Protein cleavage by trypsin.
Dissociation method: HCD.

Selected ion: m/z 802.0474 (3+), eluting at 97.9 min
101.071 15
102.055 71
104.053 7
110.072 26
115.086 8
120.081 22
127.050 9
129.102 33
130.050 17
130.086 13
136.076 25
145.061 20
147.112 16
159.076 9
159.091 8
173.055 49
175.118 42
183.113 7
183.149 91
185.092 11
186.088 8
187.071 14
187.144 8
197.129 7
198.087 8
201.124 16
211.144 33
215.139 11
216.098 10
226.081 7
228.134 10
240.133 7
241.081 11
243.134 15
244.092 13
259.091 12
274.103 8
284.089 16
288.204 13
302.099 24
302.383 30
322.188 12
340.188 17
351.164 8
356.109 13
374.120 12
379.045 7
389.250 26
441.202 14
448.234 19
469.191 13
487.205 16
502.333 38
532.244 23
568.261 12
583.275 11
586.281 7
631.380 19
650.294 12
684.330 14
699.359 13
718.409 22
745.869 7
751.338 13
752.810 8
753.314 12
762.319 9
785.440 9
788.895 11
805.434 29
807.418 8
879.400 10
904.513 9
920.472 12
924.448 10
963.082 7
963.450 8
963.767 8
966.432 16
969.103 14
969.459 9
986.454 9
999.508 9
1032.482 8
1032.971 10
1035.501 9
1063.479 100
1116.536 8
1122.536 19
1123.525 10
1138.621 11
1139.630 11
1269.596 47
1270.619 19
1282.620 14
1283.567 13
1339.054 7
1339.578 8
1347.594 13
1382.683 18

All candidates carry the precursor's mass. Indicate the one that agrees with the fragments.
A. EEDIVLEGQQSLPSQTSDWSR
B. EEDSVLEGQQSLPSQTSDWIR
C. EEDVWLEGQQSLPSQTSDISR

Final answer: A, EEDIVLEGQQSLPSQTSDWSR. Counting the matched b and y ions gives 13 for A, 4 for B and 3 for C.

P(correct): 99%
Peak identities: 175.118 (y1), 448.234 (y3), 650.294 (y5), 751.338 (y6), 879.400 (y7), 966.432 (y8), 1063.479 (y9), 532.244 (y9++), 259.091 (b2), 374.120 (b3), 487.205 (b4), 586.281 (b5), 699.359 (b6), 241.081 (b2-H2O), 356.109 (b3-H2O), 469.191 (b4-H2O), 568.261 (b5-H2O), 1123.525 (b10-H2O), 102.055 (a1), 101.071 (immonium Q), 159.091 (immonium W)